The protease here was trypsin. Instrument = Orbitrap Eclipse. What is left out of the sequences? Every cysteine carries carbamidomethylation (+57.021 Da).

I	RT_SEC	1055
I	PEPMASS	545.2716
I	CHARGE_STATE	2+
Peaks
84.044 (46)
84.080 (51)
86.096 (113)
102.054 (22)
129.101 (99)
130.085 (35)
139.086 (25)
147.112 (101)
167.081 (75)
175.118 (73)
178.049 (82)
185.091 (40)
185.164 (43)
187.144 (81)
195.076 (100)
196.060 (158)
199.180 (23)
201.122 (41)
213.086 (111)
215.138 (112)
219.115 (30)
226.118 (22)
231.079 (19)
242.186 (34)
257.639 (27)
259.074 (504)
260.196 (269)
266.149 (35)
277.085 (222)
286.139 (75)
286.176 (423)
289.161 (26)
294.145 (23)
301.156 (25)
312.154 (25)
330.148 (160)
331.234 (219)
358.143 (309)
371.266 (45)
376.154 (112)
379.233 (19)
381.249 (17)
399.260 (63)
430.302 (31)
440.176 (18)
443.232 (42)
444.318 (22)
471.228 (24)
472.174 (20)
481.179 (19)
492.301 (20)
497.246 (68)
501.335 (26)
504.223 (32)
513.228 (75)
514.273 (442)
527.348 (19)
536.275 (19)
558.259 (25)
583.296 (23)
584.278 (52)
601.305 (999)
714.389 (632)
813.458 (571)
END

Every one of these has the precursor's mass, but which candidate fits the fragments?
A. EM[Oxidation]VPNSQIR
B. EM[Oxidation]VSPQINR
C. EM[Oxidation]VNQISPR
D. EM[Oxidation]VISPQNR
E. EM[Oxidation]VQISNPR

Best fit: D
Matched b and y ions stand at 5 for A, 6 for B, 5 for C, 10 for D and 5 for E.

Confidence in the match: 0.99
Fragment assignments:
m/z 601.305: y5
m/z 714.389: y6
m/z 813.458: y7
m/z 259.074: b2-H2O
m/z 514.273: y4
m/z 358.143: b3-H2O
m/z 277.085: b2
m/z 86.096: imm. L/I
m/z 376.154: b3
m/z 213.086: b2-CH4SO
m/z 167.081: internal SP-H2O
m/z 175.118: y1
m/z 497.246: y4-NH3
m/z 584.278: y5-NH3
m/z 84.044: imm. E-H2O
m/z 201.122: internal IS
m/z 185.091: internal SP
m/z 257.639: y4++
m/z 289.161: y2
m/z 312.154: b3-CH4SO
m/z 301.156: y5++
m/z 558.259: b5-H2O
m/z 471.228: b4-H2O
m/z 583.296: y5-H2O
m/z 226.118: internal PQ
m/z 102.054: a1